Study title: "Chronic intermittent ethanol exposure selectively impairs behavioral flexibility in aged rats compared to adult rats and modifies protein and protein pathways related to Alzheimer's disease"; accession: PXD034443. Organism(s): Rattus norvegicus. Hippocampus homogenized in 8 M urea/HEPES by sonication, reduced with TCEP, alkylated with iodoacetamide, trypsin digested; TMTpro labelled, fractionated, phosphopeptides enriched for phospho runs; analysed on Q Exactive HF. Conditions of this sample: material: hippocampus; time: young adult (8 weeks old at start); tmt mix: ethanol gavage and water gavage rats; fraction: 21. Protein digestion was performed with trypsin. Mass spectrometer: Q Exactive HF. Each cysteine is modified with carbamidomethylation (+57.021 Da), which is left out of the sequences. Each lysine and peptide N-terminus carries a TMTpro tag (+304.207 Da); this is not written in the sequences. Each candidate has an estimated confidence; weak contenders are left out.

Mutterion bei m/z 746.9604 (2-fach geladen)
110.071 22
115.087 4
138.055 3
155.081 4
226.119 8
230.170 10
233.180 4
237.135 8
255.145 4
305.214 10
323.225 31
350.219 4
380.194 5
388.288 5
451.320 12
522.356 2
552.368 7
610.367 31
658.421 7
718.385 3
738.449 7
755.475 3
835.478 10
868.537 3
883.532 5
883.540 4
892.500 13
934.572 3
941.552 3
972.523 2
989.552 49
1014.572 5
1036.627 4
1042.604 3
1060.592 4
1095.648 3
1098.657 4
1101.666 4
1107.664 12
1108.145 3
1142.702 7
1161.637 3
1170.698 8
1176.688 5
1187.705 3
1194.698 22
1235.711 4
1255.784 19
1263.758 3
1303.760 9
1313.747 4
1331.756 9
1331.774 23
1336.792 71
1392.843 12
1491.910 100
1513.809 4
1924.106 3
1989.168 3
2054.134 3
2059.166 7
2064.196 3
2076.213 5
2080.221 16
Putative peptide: VHLTWTK
ID confidence: 0.80
Observed mass: 1491.906 Da
Interpreted peaks: 110.071 -> imm. H, 451.320 -> y1, 305.214 -> cleaved tag, 738.449 -> y3, 552.368 -> y2, 934.572 -> y5-H2O, 1042.604 -> b6, 755.475 -> b4, 941.552 -> b5